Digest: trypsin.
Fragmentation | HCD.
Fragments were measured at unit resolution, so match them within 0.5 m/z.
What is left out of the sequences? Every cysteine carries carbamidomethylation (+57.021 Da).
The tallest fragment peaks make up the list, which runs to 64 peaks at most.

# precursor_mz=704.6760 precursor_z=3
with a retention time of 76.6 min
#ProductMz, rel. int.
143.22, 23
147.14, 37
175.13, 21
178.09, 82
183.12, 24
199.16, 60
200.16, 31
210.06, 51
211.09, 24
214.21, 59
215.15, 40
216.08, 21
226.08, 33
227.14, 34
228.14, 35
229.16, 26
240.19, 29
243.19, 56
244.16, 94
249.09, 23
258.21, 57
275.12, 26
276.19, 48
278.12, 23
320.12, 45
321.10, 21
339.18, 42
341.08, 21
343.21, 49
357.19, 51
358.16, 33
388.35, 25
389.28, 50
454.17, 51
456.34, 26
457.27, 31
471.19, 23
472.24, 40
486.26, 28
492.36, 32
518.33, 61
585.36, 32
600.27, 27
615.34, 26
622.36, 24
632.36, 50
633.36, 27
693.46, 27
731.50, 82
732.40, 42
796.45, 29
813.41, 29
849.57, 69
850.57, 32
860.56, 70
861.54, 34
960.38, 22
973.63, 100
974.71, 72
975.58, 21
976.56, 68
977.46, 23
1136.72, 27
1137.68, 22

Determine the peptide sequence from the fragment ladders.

A neutral mass of 2111.006 Da follows from the precursor at m/z 704.6760 with charge 3+.

Beginning at water plus a proton (19.018), read the y ions from the C-terminus:
y1 147.14: +128.12 = K/Q
y2 276.19: +129.05 = E
y3 389.28: +113.09 = L/I
y4 518.33: +129.05 = E
y5 632.36: +114.03 = N
y6 731.50: +99.14 = V
y7 860.56: +129.06 = E
y8 973.63: +113.07 = L/I
y9 1136.72: +163.09 = Y
What is left from the last y ion to MH+: 975.29 = an unassigned stretch

b series, N-terminal end first, starting from the mass of a proton (1.007):
b2 214.21: +213.20 = possibly G + R, or N + V
b3 343.21: +129.00 = E
b4 457.27: +114.06 = N
b ion 813.41: +356.14 = an unassigned stretch
b ion 976.56: +163.15 = Y

The steps fix [213.20 Da]EN[356.14 Da]YYLEVNELE(K/Q), where a mass stands for residues that they leave open. I and L are not distinguished.

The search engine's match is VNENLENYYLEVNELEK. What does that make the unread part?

213.20: VN, 213.111 by calculation
356.14: LEN, 356.170 by calculation
The whole peptide comes to 2111.006 Da, against 2111.006 measured.

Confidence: 99%
Fragment matches: 147.14: y1, 214.21: b2, 276.19: y2, 343.21: b3, 389.28: y3, 457.27: b4, 518.33: y4, 615.34: y5-17, 632.36: y5, 633.36: y5 M+1, 731.50: y6, 732.40: y6 M+1, 796.45: b7-17, 813.41: b7, 860.56: y7, 861.54: y7 M+1, 973.63: y8, 974.71: y8 M+1, 976.56: b8, 977.46: b8 M+1, 1136.72: y9, 1137.68: y9 M+1